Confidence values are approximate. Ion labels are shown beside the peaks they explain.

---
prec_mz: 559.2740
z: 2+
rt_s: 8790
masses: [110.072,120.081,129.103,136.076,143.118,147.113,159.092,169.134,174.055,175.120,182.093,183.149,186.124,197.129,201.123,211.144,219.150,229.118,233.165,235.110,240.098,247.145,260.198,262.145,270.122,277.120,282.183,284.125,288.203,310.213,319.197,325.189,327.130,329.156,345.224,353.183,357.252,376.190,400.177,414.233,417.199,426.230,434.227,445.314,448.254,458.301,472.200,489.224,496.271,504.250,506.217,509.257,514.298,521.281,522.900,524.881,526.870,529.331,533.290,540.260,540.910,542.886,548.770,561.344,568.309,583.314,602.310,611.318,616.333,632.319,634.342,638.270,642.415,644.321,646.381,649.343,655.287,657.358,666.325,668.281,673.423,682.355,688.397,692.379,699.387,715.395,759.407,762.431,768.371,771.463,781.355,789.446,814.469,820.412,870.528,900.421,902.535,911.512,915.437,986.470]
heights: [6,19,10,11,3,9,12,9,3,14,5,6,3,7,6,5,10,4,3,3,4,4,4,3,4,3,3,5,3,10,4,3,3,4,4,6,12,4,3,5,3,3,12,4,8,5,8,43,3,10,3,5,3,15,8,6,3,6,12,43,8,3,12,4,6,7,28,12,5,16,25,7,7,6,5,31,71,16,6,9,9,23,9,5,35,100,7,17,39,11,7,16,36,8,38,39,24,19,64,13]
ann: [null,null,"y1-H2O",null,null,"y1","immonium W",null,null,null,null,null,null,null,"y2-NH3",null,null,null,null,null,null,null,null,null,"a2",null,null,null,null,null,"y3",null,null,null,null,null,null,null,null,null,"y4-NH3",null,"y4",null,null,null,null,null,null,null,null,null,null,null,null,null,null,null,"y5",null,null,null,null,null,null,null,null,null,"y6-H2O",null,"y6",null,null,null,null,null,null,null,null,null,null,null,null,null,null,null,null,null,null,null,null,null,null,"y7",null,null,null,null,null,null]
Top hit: (-17.03)-QWWTVDTAK (prob. 0.90)
Mods: cyclisation to pyroglutamate on the N-terminus | Elemental formula: C53H72N12O15 | Theoretical neutral mass: 1116.5240 Da | Error: +8.4 ppm | Intensity explained: 9% | Bonds covered: 6 of 8 | Organism: Toxoplasma gondii | Order not fixed by the main ion series: Q1-W2, T7-A8

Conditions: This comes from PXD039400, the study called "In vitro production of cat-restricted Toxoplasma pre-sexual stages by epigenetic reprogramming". The study's record names Homo sapiens and Toxoplasma gondii RH. The sample: strain: RH AP2XII-1 mAID / AP2XI-2 mAID; material: infected human foreskin fibroblast cells; genotype: AP2XII-1 and AP2XI-2 conditional double knockdown (auxin-inducible degron); treatment: indole-3-acetic acid (AP2 depletion); time: 48 h; medium: DMEM with 10% fetal bovine serum. Digestion protease: trypsin. The instrument was Q Exactive HF.